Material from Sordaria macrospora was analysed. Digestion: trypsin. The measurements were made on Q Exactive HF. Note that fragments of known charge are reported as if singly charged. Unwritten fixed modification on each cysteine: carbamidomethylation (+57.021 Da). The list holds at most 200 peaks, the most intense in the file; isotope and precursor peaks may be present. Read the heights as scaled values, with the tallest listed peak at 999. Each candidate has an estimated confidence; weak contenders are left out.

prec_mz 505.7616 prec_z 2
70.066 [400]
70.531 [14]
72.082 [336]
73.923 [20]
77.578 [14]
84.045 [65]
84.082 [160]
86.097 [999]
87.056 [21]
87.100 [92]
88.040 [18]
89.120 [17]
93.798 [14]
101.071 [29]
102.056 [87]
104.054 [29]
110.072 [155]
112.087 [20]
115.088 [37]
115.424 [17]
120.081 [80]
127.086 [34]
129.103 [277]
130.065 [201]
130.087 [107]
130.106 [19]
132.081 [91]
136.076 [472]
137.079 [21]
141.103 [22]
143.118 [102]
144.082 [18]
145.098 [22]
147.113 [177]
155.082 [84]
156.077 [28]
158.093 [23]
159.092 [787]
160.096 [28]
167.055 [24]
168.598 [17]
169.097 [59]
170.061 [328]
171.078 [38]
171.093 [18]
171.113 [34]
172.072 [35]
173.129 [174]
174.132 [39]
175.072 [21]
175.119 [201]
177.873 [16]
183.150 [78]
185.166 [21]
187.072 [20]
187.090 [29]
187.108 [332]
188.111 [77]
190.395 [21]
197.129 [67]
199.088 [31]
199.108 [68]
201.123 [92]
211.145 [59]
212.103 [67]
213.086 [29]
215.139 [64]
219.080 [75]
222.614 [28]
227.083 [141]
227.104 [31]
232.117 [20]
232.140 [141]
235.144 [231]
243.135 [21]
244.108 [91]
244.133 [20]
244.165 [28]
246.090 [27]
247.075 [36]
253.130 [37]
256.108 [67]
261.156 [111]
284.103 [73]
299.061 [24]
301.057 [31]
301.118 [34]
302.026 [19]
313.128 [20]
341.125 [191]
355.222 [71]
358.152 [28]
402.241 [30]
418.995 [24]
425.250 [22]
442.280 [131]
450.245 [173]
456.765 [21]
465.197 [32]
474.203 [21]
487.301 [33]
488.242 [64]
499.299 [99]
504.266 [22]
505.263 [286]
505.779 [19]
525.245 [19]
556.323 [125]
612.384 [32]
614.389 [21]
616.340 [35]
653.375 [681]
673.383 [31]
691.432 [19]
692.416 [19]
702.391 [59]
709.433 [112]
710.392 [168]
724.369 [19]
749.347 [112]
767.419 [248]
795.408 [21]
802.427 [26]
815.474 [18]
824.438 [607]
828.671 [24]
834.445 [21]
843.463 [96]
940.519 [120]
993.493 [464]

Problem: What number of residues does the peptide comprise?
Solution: The peptide is 11 residues long.

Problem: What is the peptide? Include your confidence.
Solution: WGGGPGGPIGR
Probability: 99%

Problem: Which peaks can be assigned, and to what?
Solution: 175.119 y1 +R | 232.140 y2 +G | 442.280 y4 +PI | 499.299 y5 +G | 556.323 y6 +G | 653.375 y7 +P | 710.392 y8 +G | 767.419 y9 +G | 824.438 y10 +G | 244.108 b2 +WG | 358.152 b4 +GG | 158.093 y1-17 | 425.250 y4-17 | 172.072 GGG internal | 212.103 GGP internal | 70.066 P immonium | 86.097 L/I immonium | 112.087 R-17 immonium | 159.092 W immonium | 87.100 L/I immonium+i | 160.096 W immonium+i

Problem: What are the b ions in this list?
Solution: b2 and b4.

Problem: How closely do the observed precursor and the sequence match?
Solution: Calculated m/z 505.7620 implies an error of -0.7 ppm.

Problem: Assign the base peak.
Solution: The peak at m/z 86.097 belongs to L/I immonium, i.e. the immonium ion of leucine or isoleucine.

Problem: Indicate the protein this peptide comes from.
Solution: Uncharacterized protein (SMACR_08289, A0A8S8ZPF2), residues 359 to 369.